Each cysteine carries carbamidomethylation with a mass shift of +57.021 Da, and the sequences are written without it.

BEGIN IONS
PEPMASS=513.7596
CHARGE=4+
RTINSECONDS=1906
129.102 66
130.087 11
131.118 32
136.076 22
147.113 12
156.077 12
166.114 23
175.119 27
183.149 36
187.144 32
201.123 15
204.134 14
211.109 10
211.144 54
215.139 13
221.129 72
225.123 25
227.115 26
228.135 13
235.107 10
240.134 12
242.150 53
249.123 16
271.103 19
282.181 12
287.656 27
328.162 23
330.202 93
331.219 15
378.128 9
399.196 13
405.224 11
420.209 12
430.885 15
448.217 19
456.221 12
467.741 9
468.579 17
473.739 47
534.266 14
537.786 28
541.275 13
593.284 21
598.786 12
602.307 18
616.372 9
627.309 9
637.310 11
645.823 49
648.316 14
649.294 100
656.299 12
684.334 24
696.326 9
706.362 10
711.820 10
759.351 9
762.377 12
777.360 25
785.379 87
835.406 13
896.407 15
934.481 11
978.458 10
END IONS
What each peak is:
  166.114 y2²⁺
  175.119 y1
  287.656 y4²⁺
  331.219 y2
  405.224 b3
  430.885 y11³⁺
  468.579 y12³⁺
  473.739 y8²⁺
  534.266 b4
  537.786 y9²⁺
  602.307 y10²⁺
  637.310 y11-NH3²⁺
  645.823 y11²⁺
  649.294 b5
  762.377 b6
  978.458 b8
Matches:
#1 RTFEDISEKGSLDQDRR (confident, 99%)
Formula: C84H138N28O32; Calculated mass: 2051.0032 Da; Mass error: +3.0 ppm; Intensity explained: 28%; Taxon: Homo sapiens; Order taken from the database: R1-F3, G10-D13, Q14-D15

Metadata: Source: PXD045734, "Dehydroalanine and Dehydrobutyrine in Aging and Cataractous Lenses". Source species: Homo sapiens. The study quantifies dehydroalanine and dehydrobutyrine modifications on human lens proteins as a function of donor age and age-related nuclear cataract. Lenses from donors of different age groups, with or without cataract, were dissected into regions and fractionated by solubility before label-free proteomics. Recorded for this sample: material: lens fiber cells; extract: urea-insoluble fraction; lens region: cortex. Protein cleavage by trypsin. Fragment spectra were generated by HCD and measured on Q Exactive.